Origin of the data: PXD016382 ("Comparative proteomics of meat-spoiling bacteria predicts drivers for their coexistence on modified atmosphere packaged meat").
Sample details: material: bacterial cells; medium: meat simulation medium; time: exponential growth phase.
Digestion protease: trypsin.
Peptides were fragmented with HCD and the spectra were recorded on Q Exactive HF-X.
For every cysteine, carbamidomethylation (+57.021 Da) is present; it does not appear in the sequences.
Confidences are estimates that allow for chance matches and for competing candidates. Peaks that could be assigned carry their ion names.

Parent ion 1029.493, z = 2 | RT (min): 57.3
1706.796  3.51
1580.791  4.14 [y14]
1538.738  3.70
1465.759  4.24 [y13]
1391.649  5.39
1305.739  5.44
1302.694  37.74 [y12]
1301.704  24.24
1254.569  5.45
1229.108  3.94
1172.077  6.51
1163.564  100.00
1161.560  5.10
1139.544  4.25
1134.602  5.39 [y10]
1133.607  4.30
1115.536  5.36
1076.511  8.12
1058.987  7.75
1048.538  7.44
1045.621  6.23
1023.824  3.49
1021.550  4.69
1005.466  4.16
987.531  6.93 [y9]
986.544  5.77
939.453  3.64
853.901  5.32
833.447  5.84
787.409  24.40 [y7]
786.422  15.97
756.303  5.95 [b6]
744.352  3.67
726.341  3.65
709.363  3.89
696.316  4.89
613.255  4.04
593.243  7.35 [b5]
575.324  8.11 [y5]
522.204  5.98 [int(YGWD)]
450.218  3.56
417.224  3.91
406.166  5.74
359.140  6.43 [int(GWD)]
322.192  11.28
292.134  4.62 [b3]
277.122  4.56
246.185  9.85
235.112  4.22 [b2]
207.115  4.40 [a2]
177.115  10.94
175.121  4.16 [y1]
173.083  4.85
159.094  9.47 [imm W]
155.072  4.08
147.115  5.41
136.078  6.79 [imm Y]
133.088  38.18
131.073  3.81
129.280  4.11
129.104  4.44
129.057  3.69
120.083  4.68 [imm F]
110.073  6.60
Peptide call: AYGWDYPAFTVPN[Deamidated]EVATR
Confidence: 0.75
Also possible: none
Neutral mass: 2056.971 Da